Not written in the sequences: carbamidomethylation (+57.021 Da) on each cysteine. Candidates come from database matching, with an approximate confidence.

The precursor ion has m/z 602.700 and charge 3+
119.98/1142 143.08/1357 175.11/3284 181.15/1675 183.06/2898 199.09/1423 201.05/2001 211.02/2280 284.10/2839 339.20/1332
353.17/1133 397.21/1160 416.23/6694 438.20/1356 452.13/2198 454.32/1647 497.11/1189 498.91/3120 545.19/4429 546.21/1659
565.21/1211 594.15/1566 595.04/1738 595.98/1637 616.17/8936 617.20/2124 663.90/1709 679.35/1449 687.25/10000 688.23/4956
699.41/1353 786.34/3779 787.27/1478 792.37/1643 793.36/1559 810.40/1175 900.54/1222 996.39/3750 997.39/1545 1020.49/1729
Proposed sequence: LGLLSVVGAPLVAAEGALR (firm)
PTMs: none | Formula: C82H144N22O23 | Backbone bonds with an ion: 10 of 18 | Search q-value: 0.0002 | Organism: Drosophila melanogaster | Order taken from the database: L1-L3, S5-A9, G16-L18
Fragment ions: 175.11: y1; 416.23: y4; 545.19: y5; 616.17: y6; 687.25: y7; 786.34: y8; 996.39: y10; 498.91: y10++; 284.10: b3; 397.21: b4; 810.40: b9; 454.32: b10++; 1020.49: b11; 565.21: b6-H2O; 792.37: b9-H2O; 143.08: a2; 546.21: y5 isotope; 617.20: y6 isotope; 688.23: y7 isotope; 787.27: y8 isotope; 997.39: y10 isotope

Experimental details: Species listed for the study: Drosophila melanogaster and Homo sapiens. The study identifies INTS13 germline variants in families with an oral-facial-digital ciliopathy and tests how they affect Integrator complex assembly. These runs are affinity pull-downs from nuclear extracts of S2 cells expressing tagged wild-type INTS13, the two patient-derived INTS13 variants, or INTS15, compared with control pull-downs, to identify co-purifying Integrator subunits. The protease here was trypsin. Data acquired on Orbitrap Fusion. Fragment tolerance: 0.5 m/z.